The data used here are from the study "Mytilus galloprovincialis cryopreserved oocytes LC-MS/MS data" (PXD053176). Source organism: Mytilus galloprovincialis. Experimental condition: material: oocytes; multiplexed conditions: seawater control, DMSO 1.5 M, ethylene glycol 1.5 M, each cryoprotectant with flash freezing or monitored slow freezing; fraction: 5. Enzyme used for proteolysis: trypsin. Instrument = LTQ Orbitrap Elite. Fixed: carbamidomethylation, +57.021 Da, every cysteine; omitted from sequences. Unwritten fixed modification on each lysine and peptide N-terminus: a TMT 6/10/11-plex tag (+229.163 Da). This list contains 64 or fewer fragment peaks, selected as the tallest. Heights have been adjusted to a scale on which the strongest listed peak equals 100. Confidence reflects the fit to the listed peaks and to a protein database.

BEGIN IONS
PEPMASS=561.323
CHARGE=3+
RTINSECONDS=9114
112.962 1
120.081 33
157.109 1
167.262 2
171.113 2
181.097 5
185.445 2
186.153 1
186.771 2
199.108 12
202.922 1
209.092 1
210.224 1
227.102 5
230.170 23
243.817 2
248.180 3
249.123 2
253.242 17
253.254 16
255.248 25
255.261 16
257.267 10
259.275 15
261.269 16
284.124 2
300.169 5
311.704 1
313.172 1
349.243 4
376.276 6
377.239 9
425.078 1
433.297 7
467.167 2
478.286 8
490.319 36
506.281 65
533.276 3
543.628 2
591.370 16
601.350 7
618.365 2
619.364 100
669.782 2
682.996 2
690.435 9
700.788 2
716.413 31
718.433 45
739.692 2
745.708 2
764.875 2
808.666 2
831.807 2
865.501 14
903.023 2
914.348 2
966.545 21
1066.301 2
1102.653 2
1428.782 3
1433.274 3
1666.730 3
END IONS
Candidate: FELVFTPEGGK
Confidence: 0.99
Close rivals: -
Modifications: only the fixed ones; Intensity explained: 72%; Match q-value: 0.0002; Residues whose order the peaks leave open: P7-E8
Peak assignments: 619.364 -> b3 | 506.281 -> b2 | 718.433 -> b4 | 490.319 -> y3 | 120.081 -> F immonium | 716.413 -> y5 | 230.170 -> cleaved tag | 966.545 -> b6 | 591.370 -> a3 | 865.501 -> b5 | 199.108 -> internal TP | 377.239 -> b1 | 690.435 -> a4 | 478.286 -> a2 | 601.350 -> b3-H2O | 433.297 -> y2 | 376.276 -> y1 | 181.097 -> internal TP-H2O | 227.102 -> internal PE | 349.243 -> a1 | 284.124 -> internal PEG | 249.123 -> internal FT | 171.113 -> internal TP-CO | 209.092 -> internal PE-H2O